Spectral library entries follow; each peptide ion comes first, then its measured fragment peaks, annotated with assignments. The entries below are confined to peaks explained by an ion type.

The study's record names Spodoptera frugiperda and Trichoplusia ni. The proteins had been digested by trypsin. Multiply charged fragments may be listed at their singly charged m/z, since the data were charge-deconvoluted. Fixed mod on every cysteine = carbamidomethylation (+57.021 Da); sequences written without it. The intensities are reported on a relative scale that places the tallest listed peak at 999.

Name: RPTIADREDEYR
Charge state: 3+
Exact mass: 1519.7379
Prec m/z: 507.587
    1520.745 ... 999 = prec
    1364.642 ... 353 = y11
    1346.627 ... 90 = b11
    1267.590 ... 84 = y10
    1183.569 ... 215 = b10
    1166.545 ... 118 = y9
    1155.575 ... 86 = a10
    1054.528 ... 336 = b9
    1037.503 ... 98 = b9-NH3
    1036.432 ... 27 = y8-NH3
    965.395 ... 27 = y7-NH3
    939.496 ... 19 = b8
    911.508 ... 22 = a8
    867.395 ... 229 = y6
    850.370 ... 56 = y6-NH3
    810.456 ... 31 = b7
    793.431 ... 32 = b7-NH3
    711.292 ... 76 = y5
    693.277 ... 32 = y5-H2O
    654.357 ... 115 = b6
    637.331 ... 42 = b6-NH3
    582.253 ... 55 = y4
    539.329 ... 39 = b5
    530.221 ... 20 = REDE internal
    518.763 ... 17 = b9-H2O²⁺
    511.336 ... 15 = a5
    501.584 ... 32 = prec-H2O³⁺
    468.293 ... 54 = b4
    467.225 ... 137 = y3
    440.297 ... 26 = a4
    401.176 ... 25 = DRE internal
    355.208 ... 48 = b3
    338.182 ... 402 = y2
    321.156 ... 39 = y2-NH3
    254.162 ... 29 = b2
    237.135 ... 18 = b2-NH3
    199.108 ... 48 = PT internal
    187.071 ... 20 = AD internal
    181.097 ... 23 = PT-H2O internal
    175.119 ... 260 = y1
    171.113 ... 25 = PT-CO internal
    158.092 ... 78 = y1-NH3
    157.108 ... 119 = y1-H2O
    136.076 ... 130 = imm. Y
    112.087 ... 92 = imm. R-NH3
//
Chance of being right: 99%

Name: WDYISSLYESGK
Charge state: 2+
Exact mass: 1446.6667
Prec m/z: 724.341
    1261.599 ... 96 = y11
    1146.568 ... 156 = y10
    983.504 ... 208 = y9
    870.419 ... 627 = y8
    852.414 ... 83 = y8-H2O
    783.388 ... 182 = y7
    696.357 ... 110 = y6
    583.273 ... 353 = y5
    465.177 ... 238 = b3
    420.209 ... 275 = y4
    406.197 ... 64 = LYE internal
    402.198 ... 155 = y4-H2O
    380.145 ... 52 = YES internal
    364.188 ... 54 = YIS internal
    346.174 ... 70 = YIS-H2O internal
    302.114 ... 991 = b2
    293.113 ... 124 = YE internal
    291.166 ... 554 = y3
    288.156 ... 108 = ISS internal
    277.155 ... 130 = YI internal
    274.120 ... 93 = a2
    270.145 ... 201 = ISS-H2O internal
    249.160 ... 253 = YI-CO internal
    204.135 ... 165 = y2
    201.123 ... 145 = IS internal
    186.123 ... 61 = y2-H2O
    183.113 ... 42 = IS-H2O internal
    173.129 ... 60 = IS-CO internal
    159.092 ... 962 = imm. W
    147.113 ... 222 = y1
    136.076 ... 999 = imm. Y
    130.086 ... 137 = y1-NH3
    129.103 ... 258 = y1-H2O
//
Chance of being right: 99%

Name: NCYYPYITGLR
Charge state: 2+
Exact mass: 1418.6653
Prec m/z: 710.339
    1145.598 ... 330 = y9
    982.535 ... 365 = y8
    819.471 ... 999 = y7
    802.452 ... 52 = y7-NH3
    722.419 ... 80 = y6
    559.356 ... 51 = y5
    446.272 ... 81 = y4
    438.143 ... 315 = b3
    429.245 ... 45 = y4-NH3
    421.117 ... 32 = b3-NH3
    374.207 ... 59 = PYI internal
    345.223 ... 44 = y3
    324.101 ... 35 = CY internal
    296.105 ... 72 = CY-CO internal
    275.080 ... 576 = b2
    261.124 ... 145 = YP internal
    258.054 ... 85 = b2-NH3
    247.086 ... 73 = a2
    233.128 ... 70 = YP-CO internal
    215.139 ... 40 = IT internal
    197.128 ... 77 = IT-H2O internal
    175.119 ... 227 = y1
    171.113 ... 22 = GL internal
    159.076 ... 52 = TG internal
    158.092 ... 54 = y1-NH3
    143.118 ... 21 = GL-CO internal
    136.076 ... 525 = imm. Y
    133.043 ... 82 = imm. C(cam)
//
Chance of being right: 99%

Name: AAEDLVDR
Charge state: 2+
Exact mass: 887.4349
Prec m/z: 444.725
    817.404 ... 144 = y7
    746.368 ... 622 = y6
    728.356 ... 202 = y6-H2O
    617.325 ... 659 = y5
    600.298 ... 33 = y5-NH3
    502.299 ... 657 = y4
    389.214 ... 438 = y3
    387.151 ... 32 = b4
    372.188 ... 60 = y3-NH3
    358.161 ... 81 = EDL internal
    340.149 ... 58 = EDL-H2O internal
    328.186 ... 39 = DLV internal
    316.114 ... 81 = AED internal
    290.146 ... 317 = y2
    273.119 ... 144 = y2-NH3
    245.077 ... 111 = ED internal
    229.118 ... 83 = DL internal
    227.066 ... 67 = ED-H2O internal
    215.103 ... 25 = VD internal
    213.159 ... 21 = LV internal
    201.123 ... 101 = DL-CO internal
    201.087 ... 134 = AE internal
    185.165 ... 55 = LV-CO internal
    175.119 ... 929 = y1
    173.092 ... 168 = AE-CO internal
    158.092 ... 96 = y1-NH3
    157.109 ... 31 = y1-H2O
    143.082 ... 684 = b2
    115.087 ... 999 = a2
    112.087 ... 43 = imm. R-NH3
//
Chance of being right: 99%